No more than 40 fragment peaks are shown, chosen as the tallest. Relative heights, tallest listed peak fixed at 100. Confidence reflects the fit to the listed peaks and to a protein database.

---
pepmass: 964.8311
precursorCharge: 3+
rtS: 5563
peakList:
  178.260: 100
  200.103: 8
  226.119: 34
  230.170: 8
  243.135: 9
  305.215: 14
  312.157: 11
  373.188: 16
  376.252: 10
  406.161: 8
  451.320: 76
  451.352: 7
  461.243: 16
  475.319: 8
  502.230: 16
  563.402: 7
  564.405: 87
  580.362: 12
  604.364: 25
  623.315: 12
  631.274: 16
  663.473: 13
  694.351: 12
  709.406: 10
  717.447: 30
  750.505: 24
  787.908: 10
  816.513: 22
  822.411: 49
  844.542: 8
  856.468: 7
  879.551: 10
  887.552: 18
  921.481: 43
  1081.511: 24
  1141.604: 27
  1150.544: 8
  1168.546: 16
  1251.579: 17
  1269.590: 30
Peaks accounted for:
y1	451.320
y2	580.362
y3	709.406
y4	856.468
y7	1141.604
b1	376.252
b2	475.319
b3	604.364
b4	717.447
b5	816.513
b6	887.552
internal FEE	406.161
whole tag	305.215
Leading candidate: [TMTpro]-AVEIVAQEM[Oxidation]MTDLPSTFEEK[TMTpro], probability 50%; [TMTpro]-AVEIVAQEMM[Oxidation]TDLPSTFEEK[TMTpro], probability 45%
The fragments leave the site open.
From protein: Sterol carrier protein 2 (Scp2, P32020); Protein positions: 251-270; Protein's organism: Mus musculus
Probably mixed in: [TMTpro]-GTC[Carbamidomethyl]AQVC[Carbamidomethyl]STPQFEELESVLK[TMTpro], charge 3, m/z 964.50; its peaks: y2 564.405, b3 623.315, y3 663.473, b4 694.351, y4 750.505, b5 822.411, y5 879.551, b6 921.481, b7 1081.511, b8 1168.546, b9 1269.590

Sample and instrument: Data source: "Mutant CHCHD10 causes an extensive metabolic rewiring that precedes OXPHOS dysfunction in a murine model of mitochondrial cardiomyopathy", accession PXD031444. Origin (species): Mus musculus. Experimental condition: material: heart. The proteins had been digested by trypsin. The fragmentation method was HCD, and the measurements were made on Orbitrap Fusion Lumos.